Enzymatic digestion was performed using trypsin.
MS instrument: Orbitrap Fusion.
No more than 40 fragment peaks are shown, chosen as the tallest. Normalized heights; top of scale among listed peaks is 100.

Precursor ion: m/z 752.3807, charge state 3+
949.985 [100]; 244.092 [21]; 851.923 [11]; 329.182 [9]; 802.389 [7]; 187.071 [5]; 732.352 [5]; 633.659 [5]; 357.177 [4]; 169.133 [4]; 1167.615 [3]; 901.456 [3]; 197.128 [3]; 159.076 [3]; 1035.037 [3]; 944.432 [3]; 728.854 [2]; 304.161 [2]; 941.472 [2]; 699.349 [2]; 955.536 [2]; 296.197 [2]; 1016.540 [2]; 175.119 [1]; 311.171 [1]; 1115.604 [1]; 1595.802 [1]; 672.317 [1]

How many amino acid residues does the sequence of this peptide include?
The peptide has 20 residues.

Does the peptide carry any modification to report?
Nope.

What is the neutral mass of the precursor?
Computed: 2254.120 Da. Method: (m/z − 1.00728) × 3.

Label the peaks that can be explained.
m/z 175.119: y(1)
m/z 304.161: y(2)
m/z 732.352: y(6)
m/z 944.432: y(8)
m/z 672.317: y(11)^2
m/z 728.854: y(12)^2
m/z 802.389: y(13)^2
m/z 851.923: y(14)^2
m/z 901.456: y(15)^2
m/z 949.985: y(16)^2
m/z 1035.037: y(18)^2
m/z 187.071: b(2)
m/z 244.092: b(3)
m/z 357.177: b(4)
m/z 941.472: y(16)-NH3^2
m/z 159.076: a(2)
m/z 329.182: a(4)
m/z 169.133: internal PV-CO
m/z 197.128: internal PV
m/z 296.197: internal PVV

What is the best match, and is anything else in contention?
- DAGIPVVFINREPDVAEEER	0.99

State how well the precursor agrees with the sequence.
The deviation from the calculated m/z of 752.3816 is -1.2 ppm.

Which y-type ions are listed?
y1, y2, y6, y8, y11, y12, y13, y14, y15, y16 and y18.